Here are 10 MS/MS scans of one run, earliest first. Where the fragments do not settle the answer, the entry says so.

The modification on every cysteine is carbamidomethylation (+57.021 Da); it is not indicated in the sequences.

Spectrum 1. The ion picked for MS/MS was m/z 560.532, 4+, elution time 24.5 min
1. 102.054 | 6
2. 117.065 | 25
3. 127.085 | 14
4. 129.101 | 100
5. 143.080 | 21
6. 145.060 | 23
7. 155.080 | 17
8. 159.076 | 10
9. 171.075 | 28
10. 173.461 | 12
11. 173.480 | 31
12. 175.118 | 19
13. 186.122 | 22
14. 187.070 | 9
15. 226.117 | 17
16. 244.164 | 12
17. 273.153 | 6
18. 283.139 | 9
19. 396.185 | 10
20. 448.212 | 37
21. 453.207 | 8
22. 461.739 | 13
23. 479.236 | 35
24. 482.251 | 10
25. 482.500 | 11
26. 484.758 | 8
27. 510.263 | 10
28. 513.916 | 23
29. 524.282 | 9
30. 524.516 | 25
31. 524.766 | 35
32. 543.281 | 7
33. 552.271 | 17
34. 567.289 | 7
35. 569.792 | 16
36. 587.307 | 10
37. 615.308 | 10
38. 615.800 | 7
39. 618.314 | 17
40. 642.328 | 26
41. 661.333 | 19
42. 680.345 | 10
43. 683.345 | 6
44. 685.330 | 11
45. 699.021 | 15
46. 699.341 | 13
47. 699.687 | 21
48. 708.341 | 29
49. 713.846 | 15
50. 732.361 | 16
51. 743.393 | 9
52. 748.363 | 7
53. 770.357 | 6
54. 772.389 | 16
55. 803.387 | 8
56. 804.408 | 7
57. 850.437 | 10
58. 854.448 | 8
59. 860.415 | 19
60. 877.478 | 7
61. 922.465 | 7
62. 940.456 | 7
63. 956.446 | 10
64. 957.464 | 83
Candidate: GSP(ox)GPQGVKGESGKPGANGLSGER
Match probability: 60%
Lower-ranked matches: anything else [40%]
Ion assignments: y1 at 175.118, y4 at 448.212, y6 at 618.314, y7 at 732.361, y8 at 803.387, y9 at 860.415, y10 at 957.464, y10^2 at 479.236, y11^2 at 543.281, y13^2 at 615.308, y15^2 at 708.341, y16^2 at 772.389, y18^2 at 850.437, y18^3 at 567.289, y20^3 at 642.328, y21^3 at 661.333, y22^3 at 699.021, y22^4 at 524.516, b2 at 145.060, y15-H2O^2 at 699.341, a2 at 117.065, internal GP-CO at 127.085, internal P(ox)G-CO at 143.080, internal GP at 155.080, internal GE-CO at 159.076, internal P(ox)G at 171.075, internal KG at 186.122, internal GE at 187.070, internal PQ at 226.117, internal SGK at 273.153, internal GPQ at 283.139, internal P(ox)GPQ at 396.185, internal P(ox)GPQG at 453.207, internal PGANGL at 510.263, internal P(ox)GPQGV at 552.271, imm. E at 102.054, y22^4+i at 524.766

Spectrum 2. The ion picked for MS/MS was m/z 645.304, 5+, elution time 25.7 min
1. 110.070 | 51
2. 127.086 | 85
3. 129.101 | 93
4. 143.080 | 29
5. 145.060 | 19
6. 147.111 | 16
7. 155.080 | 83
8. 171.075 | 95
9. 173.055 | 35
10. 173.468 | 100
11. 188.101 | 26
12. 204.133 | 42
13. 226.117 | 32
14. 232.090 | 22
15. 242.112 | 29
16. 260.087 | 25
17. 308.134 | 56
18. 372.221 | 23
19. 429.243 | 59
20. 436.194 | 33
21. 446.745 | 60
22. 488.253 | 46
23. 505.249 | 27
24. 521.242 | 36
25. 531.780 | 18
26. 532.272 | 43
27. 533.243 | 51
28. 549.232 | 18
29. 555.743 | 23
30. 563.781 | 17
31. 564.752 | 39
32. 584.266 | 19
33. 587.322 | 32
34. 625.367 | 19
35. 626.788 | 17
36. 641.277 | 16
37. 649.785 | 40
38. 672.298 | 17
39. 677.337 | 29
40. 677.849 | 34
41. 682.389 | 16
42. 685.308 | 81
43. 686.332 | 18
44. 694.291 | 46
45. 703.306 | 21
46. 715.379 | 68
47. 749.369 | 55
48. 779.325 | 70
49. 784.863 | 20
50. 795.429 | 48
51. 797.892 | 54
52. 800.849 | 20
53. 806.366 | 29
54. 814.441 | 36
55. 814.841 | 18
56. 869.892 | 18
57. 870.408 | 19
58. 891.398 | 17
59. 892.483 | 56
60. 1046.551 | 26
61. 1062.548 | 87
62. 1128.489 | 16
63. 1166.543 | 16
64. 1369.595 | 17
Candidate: DGSP(ox)GGKGDRGENGSP(ox)GAP(ox)GAPGHP(ox)GPP(ox)GPVGPAGK
Match probability: 20%
Lower-ranked matches: DGSP(ox)GGKGDRGENGSP(ox)GAPGAP(ox)GHP(ox)GPP(ox)GPVGPAGK [15%]; anything else [65%]
Too few site-determining ions to place the modification firmly.
Ion assignments under the best match: y1 at 147.111, y2 at 204.133, y4 at 372.221, y5 at 429.243, y7 at 625.367, y8 at 682.389, y9 at 795.429, y10 at 892.483, y10^2 at 446.745, y12 at 1062.548, y12^2 at 531.780, y15^2 at 677.337, y18^2 at 797.892, y18^3 at 532.272, b2 at 173.055, b3 at 260.087, b7^2 at 308.134, b8 at 672.298, b15^2 at 694.291, b17^2 at 779.325, b18^2 at 814.841, y1-H2O at 129.101, b25-H2O^2 at 1128.489, a2 at 145.060, a3 at 232.090, parent^4 at 806.366, internal GAP at 226.117, internal P(ox)GA at 242.112, internal P(ox)GAPGH at 533.243, imm. H at 110.070

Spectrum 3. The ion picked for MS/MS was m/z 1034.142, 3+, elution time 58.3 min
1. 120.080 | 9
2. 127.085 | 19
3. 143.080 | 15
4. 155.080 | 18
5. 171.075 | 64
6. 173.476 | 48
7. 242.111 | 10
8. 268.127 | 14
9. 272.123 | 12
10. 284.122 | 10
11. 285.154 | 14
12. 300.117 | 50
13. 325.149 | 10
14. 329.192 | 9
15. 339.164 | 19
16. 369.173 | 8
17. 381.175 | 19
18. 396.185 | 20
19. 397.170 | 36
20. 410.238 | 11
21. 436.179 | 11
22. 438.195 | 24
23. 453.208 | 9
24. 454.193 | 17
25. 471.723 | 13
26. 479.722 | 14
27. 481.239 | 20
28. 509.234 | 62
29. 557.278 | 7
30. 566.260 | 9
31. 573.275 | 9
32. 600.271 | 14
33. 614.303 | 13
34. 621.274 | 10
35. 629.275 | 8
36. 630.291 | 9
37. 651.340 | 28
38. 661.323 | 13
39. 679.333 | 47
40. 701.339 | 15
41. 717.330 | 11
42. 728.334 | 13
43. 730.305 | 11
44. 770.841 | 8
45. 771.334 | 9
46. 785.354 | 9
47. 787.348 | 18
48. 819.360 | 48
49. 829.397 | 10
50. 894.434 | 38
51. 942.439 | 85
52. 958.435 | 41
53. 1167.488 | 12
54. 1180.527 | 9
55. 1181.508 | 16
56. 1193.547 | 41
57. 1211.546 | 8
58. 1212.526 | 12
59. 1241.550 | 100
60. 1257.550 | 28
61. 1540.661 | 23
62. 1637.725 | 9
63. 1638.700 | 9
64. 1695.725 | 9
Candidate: GLP(ox)GP(ox)PGAP(ox)GPQGFQGPP(ox)GEP(ox)GEP(ox)GASGPMGPR
Match probability: 40%
Lower-ranked matches: anything else [60%]
Ion assignments: y3 at 329.192, y5 at 557.278, y6 at 614.303, y7 at 701.339, y9 at 829.397, y10 at 942.439, y10^2 at 471.723, y13 at 1241.550, y13^2 at 621.274, y16 at 1540.661, y16^2 at 770.841, y17 at 1637.725, y17^2 at 819.360, y25^2 at 1211.546, b8 at 679.333, b8-H2O at 661.323, a8 at 651.340, internal GAP(ox) at 242.111, internal GP(ox)P at 268.127, internal P(ox)GP(ox) at 284.122, internal P(ox)GE at 300.117, internal GP(ox)PG at 325.149, internal P(ox)PGA at 339.164, internal P(ox)GP(ox)P at 381.175, internal P(ox)GPQ at 396.185, internal PP(ox)GE at 397.170, internal P(ox)GP(ox)PG at 438.195, internal P(ox)GPQG at 453.208, internal P(ox)GP(ox)PGA at 509.234, internal P(ox)GPQGF at 600.271, imm. F at 120.080

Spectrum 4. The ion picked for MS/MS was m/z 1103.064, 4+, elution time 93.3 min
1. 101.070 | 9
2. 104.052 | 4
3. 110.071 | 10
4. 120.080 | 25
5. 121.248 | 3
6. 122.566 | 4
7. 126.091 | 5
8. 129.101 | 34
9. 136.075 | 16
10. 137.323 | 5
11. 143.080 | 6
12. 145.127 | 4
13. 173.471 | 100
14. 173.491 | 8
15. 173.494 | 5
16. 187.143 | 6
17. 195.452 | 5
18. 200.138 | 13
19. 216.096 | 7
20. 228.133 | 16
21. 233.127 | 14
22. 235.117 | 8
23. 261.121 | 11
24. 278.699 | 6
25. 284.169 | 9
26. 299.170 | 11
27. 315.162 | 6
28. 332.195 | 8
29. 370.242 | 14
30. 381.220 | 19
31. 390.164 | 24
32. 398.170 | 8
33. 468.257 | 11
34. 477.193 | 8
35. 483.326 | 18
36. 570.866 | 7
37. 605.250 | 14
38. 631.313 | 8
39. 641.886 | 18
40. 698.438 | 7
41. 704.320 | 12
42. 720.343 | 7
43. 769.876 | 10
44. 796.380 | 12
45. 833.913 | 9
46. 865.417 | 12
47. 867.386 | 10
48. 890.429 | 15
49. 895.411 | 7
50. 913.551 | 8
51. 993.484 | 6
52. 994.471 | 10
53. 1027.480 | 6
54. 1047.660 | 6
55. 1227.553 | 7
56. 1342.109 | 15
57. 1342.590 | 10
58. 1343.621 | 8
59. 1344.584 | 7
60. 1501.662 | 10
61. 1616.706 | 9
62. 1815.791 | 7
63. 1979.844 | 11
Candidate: AAKVIKTLTEINIAFLPYESQVYSLDSADSFQSFYSPHK as its M+1 isotope
Match probability: 40%
Lower-ranked matches: AAKVIKTLTEINIAFLPYESQ(deam)VYSLDSADSFQSFYSPHK [25%]; AAKVIKTLTEINIAFLPYESQVYSLDSADSFQ(deam)SFYSPHK [10%]; anything else [25%]
Ion assignments under the best match: y2 at 284.169, y3 at 381.220, y4 at 468.257, y5 at 631.313, y7 at 865.417, y8 at 993.484, y10 at 1227.553, y11 at 1342.590, y16 at 1815.791, b2 at 143.080, b4 at 370.242, b5 at 483.326, b12^2 at 641.886, b13^2 at 698.438, y1-H2O at 129.101, internal NIA at 299.170, internal SQV at 315.162, internal IAF at 332.195, internal PYE at 390.164, internal SFY at 398.170, internal PYES at 477.193, internal PYESQ at 605.250, internal PYESQV at 704.320, imm. Q at 101.070, imm. H at 110.071, imm. F at 120.080, imm. Y at 136.075

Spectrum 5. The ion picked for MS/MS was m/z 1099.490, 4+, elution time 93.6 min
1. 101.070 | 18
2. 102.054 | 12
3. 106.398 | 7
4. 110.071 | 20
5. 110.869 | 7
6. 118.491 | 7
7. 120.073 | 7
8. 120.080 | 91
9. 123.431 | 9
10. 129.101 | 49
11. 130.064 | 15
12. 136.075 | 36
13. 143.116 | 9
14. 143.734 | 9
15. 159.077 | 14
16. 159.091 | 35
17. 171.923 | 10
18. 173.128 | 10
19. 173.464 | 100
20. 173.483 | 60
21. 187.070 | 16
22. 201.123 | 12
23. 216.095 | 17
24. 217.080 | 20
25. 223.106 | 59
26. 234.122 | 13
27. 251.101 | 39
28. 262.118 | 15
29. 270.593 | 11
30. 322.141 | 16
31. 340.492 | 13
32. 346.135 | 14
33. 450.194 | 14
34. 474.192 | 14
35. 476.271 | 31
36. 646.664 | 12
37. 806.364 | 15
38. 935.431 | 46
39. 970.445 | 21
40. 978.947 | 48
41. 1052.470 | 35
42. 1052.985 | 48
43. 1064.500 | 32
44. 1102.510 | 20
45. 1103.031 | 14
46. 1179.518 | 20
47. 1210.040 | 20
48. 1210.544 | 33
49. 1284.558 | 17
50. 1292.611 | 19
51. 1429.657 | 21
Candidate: SYAQSQGWWTGEGEFNFSEVFSPVEDHLDCGAGKDSLEK as its M+1 isotope
Match probability: 85%
Lower-ranked matches: anything else [15%]
Ion assignments: y4 at 476.271, y10 at 1064.500, y11 at 1179.518, y12 at 1292.611, y13 at 1429.657, y17^2 at 935.431, y18^2 at 978.947, y19^2 at 1052.470, y22^2 at 1210.040, b2 at 251.101, b3 at 322.141, b4 at 450.194, y1-H2O at 129.101, y18-NH3^2 at 970.445, a2 at 223.106, internal TG at 159.077, internal SL-CO at 173.128, internal GE at 187.070, internal SL at 201.123, internal QS at 216.095, internal SE at 217.080, internal FN-CO at 234.122, internal FN at 262.118, imm. Q at 101.070, imm. E at 102.054, imm. H at 110.071, imm. F at 120.080, imm. Y at 136.075, imm. W at 159.091, y22^2+i at 1210.544

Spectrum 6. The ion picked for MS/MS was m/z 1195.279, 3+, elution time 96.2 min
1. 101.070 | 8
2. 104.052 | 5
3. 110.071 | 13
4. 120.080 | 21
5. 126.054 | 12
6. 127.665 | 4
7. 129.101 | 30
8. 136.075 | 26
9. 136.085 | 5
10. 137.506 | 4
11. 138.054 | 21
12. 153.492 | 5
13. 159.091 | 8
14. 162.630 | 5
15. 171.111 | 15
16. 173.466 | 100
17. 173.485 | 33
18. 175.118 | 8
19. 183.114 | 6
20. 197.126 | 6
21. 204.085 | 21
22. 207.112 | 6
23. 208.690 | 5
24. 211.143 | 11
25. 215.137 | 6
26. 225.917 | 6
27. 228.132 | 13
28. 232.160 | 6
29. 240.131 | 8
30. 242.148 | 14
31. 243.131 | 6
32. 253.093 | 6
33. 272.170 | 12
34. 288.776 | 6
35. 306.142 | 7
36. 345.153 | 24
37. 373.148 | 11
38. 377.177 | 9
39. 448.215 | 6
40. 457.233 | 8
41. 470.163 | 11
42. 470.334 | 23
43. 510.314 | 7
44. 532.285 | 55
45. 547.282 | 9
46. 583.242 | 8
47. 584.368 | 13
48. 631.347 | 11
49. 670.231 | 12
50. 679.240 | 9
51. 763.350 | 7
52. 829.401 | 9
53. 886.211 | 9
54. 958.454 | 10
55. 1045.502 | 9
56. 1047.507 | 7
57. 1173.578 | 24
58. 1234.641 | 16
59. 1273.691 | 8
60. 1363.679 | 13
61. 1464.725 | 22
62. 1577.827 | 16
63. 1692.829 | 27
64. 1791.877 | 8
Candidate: VAAYAAQLEQYQKAIEIYEQVGANTMDNPLLK as its M+1 isotope
Match probability: 90%
Lower-ranked matches: n/a
Ion assignments: y4 at 470.334, y5 at 584.368, y11 at 1173.578, y15 at 1692.829, b2 at 171.111, b3 at 242.148, b6 at 547.282, b10 at 1045.502, b13 at 1464.725, y1-H2O at 129.101, y8-H2O^2 at 457.233, internal VGA at 228.132, internal AAY at 306.142, internal AAYA at 377.177, imm. Q at 101.070, imm. M at 104.052, imm. Y at 136.075

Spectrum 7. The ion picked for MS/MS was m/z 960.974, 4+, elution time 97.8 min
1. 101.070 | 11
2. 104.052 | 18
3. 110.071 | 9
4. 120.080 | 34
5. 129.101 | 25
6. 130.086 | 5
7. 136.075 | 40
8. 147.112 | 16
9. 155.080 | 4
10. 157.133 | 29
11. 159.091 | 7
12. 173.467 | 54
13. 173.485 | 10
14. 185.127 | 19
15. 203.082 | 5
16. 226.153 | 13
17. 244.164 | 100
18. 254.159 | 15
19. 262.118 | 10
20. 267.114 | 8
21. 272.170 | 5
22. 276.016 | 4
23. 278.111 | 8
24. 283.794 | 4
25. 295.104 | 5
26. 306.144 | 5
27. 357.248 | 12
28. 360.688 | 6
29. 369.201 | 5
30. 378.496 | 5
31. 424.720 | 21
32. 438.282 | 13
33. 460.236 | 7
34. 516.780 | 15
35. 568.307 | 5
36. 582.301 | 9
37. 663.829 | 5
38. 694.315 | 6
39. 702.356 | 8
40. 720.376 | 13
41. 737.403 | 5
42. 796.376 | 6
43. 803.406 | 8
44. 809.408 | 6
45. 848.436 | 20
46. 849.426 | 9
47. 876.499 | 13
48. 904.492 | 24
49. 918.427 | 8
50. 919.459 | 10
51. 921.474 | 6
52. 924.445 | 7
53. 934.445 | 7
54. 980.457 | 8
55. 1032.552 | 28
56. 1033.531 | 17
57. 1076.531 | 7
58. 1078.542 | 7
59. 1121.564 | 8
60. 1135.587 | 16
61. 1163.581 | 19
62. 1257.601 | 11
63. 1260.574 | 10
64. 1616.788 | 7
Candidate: IAPRPPNSAQMYNFTSFAMVLNEVDKDMESVIPK as its M+1 isotope
Match probability: 35%
Lower-ranked matches: IAPRPPNSAQMYN(deam)FTSFAMVLNEVDKDMESVIPK [25%]; IAPRPPNSAQMYNFTSFAMVLN(deam)EVDKDMESVIPK [20%]; anything else [20%]
Ion assignments under the best match: y1 at 147.112, y2 at 244.164, y3 at 357.248, y19^2 at 1076.531, y22^2 at 1257.601, b2 at 185.127, b4 at 438.282, b9 at 904.492, b10 at 1032.552, b10^2 at 516.780, b11 at 1163.581, b11^2 at 582.301, b12^2 at 663.829, y1-H2O at 129.101, y1-NH3 at 130.086, y2-H2O at 226.153, a2 at 157.133, a9 at 876.499, internal AM at 203.082, internal PR at 254.159, internal NF at 262.118, internal YN at 278.111, internal SFA at 306.144, imm. Q at 101.070, imm. M at 104.052, imm. F at 120.080, imm. Y at 136.075

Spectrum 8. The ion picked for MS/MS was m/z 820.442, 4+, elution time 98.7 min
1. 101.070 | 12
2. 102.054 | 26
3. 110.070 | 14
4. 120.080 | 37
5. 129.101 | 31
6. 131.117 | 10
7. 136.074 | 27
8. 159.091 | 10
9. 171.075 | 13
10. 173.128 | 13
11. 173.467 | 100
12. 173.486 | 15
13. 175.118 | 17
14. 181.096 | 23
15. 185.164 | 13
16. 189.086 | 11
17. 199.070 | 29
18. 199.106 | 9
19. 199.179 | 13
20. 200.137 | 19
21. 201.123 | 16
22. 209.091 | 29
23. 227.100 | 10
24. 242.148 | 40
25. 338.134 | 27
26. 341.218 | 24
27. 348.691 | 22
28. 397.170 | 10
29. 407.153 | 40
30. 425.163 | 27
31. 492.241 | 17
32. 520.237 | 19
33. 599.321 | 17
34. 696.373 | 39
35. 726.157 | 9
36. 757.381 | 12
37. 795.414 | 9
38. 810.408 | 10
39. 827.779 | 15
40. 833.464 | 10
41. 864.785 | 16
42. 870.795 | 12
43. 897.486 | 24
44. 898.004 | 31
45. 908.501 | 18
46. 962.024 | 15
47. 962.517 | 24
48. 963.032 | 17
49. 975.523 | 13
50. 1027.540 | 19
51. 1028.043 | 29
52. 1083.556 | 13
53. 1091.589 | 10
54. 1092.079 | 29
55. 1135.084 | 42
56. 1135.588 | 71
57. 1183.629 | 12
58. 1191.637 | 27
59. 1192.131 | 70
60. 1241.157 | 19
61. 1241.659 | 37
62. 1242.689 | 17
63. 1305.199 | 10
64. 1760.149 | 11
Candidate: EPESILQVLSQMEKIVRITWSNPPAQGAR as its M+1 isotope
Match probability: 90%
Lower-ranked matches: n/a
Ion assignments: y1 at 175.118, y6 at 599.321, y7 at 696.373, y7^2 at 348.691, y8 at 810.408, y15^2 at 833.464, y16^2 at 897.486, y17^2 at 962.024, y18^2 at 1027.540, y19^2 at 1091.589, y20^2 at 1135.084, y21^2 at 1191.637, y22^2 at 1241.157, y22^3 at 827.779, y23^2 at 1305.199, b2 at 227.100, b2-H2O at 209.091, b3-H2O at 338.134, b4-H2O at 425.163, a1 at 102.054, a2 at 199.106, internal LQV at 341.218, imm. Q at 101.070, imm. W at 159.091, y17^2+i at 962.517, y18^2+i at 1028.043, y20^2+i at 1135.588, y21^2+i at 1192.131, y22^2+i at 1241.659

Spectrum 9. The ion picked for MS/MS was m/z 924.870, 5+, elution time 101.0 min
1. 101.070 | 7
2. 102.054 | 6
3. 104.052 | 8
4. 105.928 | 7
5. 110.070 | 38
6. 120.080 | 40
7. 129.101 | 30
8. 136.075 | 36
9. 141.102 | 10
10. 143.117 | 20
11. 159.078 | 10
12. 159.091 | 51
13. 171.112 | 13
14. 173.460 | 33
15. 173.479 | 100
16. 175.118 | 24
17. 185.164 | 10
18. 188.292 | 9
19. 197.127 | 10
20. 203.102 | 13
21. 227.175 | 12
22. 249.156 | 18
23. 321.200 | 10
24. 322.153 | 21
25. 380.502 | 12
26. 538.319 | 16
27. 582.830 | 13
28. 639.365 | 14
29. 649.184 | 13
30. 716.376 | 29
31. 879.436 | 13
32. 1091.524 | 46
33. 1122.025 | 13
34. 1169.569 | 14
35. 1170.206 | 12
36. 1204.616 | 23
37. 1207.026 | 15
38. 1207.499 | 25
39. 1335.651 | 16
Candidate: TTPLEKNAPVLLALLGIWYINCFGCETHAMLPYDQYLHR as its M+2 isotope
Match probability: 55%
Lower-ranked matches: anything else [45%]
Ion assignments: y1 at 175.118, y5 at 716.376, y8 at 1091.524, y9 at 1204.616, y10 at 1335.651, b2 at 203.102, b11^2 at 582.830, b12^2 at 639.365, internal LG-CO at 143.117, internal LG at 171.112, internal PV at 197.127, internal LL at 227.175, imm. Q at 101.070, imm. E at 102.054, imm. M at 104.052, imm. H at 110.070, imm. F at 120.080, imm. Y at 136.075, imm. W at 159.091

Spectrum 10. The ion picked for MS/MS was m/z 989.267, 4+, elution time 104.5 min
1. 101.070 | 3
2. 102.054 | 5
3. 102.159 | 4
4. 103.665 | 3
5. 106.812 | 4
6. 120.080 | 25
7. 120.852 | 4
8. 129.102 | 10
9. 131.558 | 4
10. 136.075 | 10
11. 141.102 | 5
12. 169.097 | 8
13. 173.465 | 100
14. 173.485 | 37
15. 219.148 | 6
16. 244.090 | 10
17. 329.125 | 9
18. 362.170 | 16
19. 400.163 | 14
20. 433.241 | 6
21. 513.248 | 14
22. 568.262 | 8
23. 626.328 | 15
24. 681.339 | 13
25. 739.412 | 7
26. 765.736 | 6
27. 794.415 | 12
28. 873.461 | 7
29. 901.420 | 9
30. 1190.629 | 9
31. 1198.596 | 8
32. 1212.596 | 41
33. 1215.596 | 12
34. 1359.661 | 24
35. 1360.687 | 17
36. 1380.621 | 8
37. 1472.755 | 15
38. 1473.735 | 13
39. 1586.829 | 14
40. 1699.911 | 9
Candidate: no peptide assigned

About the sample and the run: The sample under study is from Homo sapiens. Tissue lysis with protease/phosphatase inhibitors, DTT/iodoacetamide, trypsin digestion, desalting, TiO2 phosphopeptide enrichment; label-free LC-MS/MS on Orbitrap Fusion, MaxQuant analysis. Experimental condition: material: brain, cerebellar vermis; hemisphere: left; extract: TiO2 phosphopeptide enrichment. The proteins had been digested by trypsin. Fragment spectra were generated by HCD and measured on Orbitrap Fusion.